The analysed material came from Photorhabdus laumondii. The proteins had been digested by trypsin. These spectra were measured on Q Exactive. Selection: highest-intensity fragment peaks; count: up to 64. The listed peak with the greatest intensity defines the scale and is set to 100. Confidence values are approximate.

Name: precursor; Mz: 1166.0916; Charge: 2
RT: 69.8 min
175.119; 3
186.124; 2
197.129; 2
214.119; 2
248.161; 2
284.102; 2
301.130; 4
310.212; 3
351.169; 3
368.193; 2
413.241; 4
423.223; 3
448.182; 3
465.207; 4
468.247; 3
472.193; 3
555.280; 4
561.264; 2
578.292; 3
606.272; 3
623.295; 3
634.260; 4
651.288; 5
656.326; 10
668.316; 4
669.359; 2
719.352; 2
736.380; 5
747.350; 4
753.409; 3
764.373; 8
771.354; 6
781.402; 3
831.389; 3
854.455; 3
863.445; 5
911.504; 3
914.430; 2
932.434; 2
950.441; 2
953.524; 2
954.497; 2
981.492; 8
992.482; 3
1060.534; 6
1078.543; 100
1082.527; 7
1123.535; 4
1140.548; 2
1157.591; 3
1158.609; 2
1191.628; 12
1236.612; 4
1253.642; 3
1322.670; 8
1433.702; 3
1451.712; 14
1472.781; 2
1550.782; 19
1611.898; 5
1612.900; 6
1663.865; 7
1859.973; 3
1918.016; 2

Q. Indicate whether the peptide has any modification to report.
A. No modification to report.

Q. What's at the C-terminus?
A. Lysine, symbol K.

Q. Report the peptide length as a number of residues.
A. Residue count: 21.

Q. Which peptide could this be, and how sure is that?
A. WNNGPVIVEMLPPIDTSGYTK, 99%

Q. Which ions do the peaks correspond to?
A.
1078.543 → y10
1550.782 → y14
1451.712 → y13
1191.628 → y11
656.326 → y6
981.492 → y9
1322.670 → y12
764.373 → b7-NH3
1663.865 → y15
1060.534 → y10-H2O
771.354 → y7
651.288 → b6-NH3
863.445 → b8-NH3
1236.612 → b11-NH3
1123.535 → b10-NH3
301.130 → b2
555.280 → y5
668.316 → b6
423.223 → internal-PPID
1859.973 → y17
781.402 → b7
310.212 → internal-PVI
753.409 → a7
1253.642 → b11
1433.702 → y13-H2O
992.482 → b9-NH3
468.247 → y4
472.193 → b4
197.129 → internal-PV
1140.548 → b10
284.102 → b2-NH3
248.161 → y2
669.359 → internal-PVIVEM
368.193 → internal-NGPV

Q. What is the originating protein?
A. 1-acyl-sn-glycerol-3-phosphate acyltransferase (GPY51_09675, A0A6L9JN36), residues 192 to 212.

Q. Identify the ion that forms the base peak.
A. Ion y10 is the peak at m/z 1078.543: the last 10 residues (PPIDTSGYTK), charge 1+.

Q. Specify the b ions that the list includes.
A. b2, b4, b6, b7, b10 and b11.

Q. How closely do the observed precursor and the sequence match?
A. That is an error of +3.0 ppm, since the calculated m/z is 1166.0881.